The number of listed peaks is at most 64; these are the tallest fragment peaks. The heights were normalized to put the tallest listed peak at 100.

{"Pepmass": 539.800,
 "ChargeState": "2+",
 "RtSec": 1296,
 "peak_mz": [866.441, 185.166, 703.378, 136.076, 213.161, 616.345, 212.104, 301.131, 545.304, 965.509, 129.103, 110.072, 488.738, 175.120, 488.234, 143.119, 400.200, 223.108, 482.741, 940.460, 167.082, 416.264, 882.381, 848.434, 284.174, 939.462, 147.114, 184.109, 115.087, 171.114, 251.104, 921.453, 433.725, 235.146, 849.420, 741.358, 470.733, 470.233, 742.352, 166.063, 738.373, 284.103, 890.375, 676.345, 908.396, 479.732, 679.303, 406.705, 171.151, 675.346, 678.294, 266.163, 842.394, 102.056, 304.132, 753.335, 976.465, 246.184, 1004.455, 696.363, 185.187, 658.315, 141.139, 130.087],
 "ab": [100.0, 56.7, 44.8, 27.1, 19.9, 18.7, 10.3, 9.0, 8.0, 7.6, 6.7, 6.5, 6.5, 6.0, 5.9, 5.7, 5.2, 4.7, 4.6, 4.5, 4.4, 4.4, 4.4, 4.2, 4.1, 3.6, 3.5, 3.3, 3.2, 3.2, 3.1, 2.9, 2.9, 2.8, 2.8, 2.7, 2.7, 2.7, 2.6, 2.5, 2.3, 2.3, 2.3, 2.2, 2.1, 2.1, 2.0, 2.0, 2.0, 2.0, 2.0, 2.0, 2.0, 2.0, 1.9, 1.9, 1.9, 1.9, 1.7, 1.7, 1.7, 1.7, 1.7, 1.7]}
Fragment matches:
102.056  imm E
136.076  imm Y
175.120  y1
185.166  a2
213.161  b2
223.108  internal-YS-28
251.104  internal-YS
416.264  y3
433.725  y7(2+)
545.304  y4
616.345  y5
703.378  y6
848.434  y7-18
849.420  y7-17
866.441  y7
965.509  y8
Top hit: LVYSAEQLR (99%)
Modifications: none
Matched intensity: 66%
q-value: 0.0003
Protein match: Arsenite methyltransferase (C3Y92_19050, A0A4P6HPJ3)
Order not fixed by the main ion series: Q7-L8

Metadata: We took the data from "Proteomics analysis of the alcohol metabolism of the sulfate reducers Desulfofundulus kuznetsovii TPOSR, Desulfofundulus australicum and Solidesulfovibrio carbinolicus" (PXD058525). Recorded for this sample: material: cells; genotype: wild type; treatment: electron donor: methanol; dose: 20 mM; medium: sulfate basal medium with cobalt and vitamin B12; time: mid-exponential phase. For digestion, trypsin was used. The fragmentation method was HCD, and the measurements were made on Orbitrap Exploris 480.